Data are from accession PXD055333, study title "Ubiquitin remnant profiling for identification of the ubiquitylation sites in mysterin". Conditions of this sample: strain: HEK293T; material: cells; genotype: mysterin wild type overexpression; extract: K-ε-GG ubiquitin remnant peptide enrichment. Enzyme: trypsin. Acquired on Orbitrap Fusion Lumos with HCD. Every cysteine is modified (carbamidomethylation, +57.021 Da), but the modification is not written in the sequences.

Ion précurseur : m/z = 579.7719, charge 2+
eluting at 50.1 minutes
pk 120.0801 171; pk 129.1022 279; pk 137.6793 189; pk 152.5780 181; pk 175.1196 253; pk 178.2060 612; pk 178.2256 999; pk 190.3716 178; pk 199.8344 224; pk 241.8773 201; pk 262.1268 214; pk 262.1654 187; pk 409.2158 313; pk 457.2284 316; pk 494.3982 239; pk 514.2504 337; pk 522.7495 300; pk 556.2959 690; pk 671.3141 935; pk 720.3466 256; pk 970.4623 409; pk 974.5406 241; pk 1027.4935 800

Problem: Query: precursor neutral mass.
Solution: 1157.529 Da, the result of (m/z minus 1.00728) times 2.

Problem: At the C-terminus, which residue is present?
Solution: Arginine (R)

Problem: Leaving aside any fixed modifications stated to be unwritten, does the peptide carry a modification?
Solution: Yes, the peptide carries a diglycine remnant of ubiquitin on K4.

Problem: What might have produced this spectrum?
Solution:
- MGGK[GG]DFSFR: 99%

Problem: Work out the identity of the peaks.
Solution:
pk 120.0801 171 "imm F"; pk 129.1022 279 "unknown"; pk 137.6793 189 "unknown"; pk 152.5780 181 "unknown"; pk 175.1196 253 "y1"; pk 178.2060 612 "unknown"; pk 178.2256 999 "unknown"; pk 190.3716 178 "unknown"; pk 199.8344 224 "unknown"; pk 241.8773 201 "unknown"; pk 262.1268 214 "unknown"; pk 262.1654 187 "unknown"; pk 409.2158 313 "y3"; pk 457.2284 316 "y6(2+)"; pk 494.3982 239 "unknown"; pk 514.2504 337 "y8(2+)"; pk 522.7495 300 "unknown"; pk 556.2959 690 "y4"; pk 671.3141 935 "y5"; pk 720.3466 256 "unknown"; pk 970.4623 409 "y7"; pk 974.5406 241 "unknown"; pk 1027.4935 800 "y8"

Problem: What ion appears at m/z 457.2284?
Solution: m/z 457.2284, ion y6(2+), the last 6 residues (KDFSFR), charge 2+.